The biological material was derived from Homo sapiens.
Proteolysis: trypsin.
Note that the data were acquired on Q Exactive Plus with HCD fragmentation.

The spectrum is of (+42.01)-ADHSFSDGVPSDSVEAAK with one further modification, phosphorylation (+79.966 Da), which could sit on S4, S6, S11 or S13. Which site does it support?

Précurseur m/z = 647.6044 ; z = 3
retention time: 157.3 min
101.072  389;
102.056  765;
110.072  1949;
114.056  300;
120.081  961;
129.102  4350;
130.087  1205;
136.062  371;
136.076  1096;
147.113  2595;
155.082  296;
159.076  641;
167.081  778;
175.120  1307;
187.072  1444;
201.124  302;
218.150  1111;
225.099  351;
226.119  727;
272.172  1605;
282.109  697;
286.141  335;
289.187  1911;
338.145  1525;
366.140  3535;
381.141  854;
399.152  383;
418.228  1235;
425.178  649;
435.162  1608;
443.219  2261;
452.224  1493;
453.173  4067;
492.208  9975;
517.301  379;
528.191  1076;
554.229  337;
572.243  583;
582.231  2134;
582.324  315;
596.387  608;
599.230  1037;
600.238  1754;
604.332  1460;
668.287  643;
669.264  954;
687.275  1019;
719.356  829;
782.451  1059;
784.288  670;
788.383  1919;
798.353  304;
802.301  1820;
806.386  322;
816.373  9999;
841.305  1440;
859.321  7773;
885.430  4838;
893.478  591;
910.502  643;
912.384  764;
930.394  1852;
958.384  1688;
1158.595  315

(+42.01)-ADHSFSDGVPS(+79.97)DSVEAAK, with S11 as the site. The ions y6 at 604.332 and y7 at 719.356 fit S11 and not S13. The ion evidence from y9++ at 492.208, b7 at 802.301 and b8 at 859.321 matches a modified S11 and not a modification on S6. It is S11, and not S4, that fits b4 at 453.173, y9++ at 492.208 and b8 at 859.321.

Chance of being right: 99%
Marked peaks: 102.06 [imm(E)], 110.07 [imm(H)], 114.06 [b1], 120.08 [imm(F)], 129.10 [y1-H2O], 130.09 [y1-NH3], 147.11 [y1], 201.12 [y2-NH3], 218.15 [y2], 225.10 [internal HS], 289.19 [y3], 338.15 [a3], 366.14 [b3], 418.23 [y4], 425.18 [a4], 435.16 [b4-H2O], 443.22 [y9-H3PO4++], 453.17 [b4], 492.21 [y9++], 517.30 [y5], 572.24 [a5], 582.23 [b5-H2O], 600.24 [b5], 604.33 [y6], 669.26 [b6-H2O], 687.28 [b6], 719.36 [y7], 784.29 [b7-H2O], 788.38 [y8-H3PO4], 802.30 [b7], 841.31 [b8-H2O], 859.32 [b8], 885.43 [y9-H3PO4], 930.39 [a9], 958.38 [b9]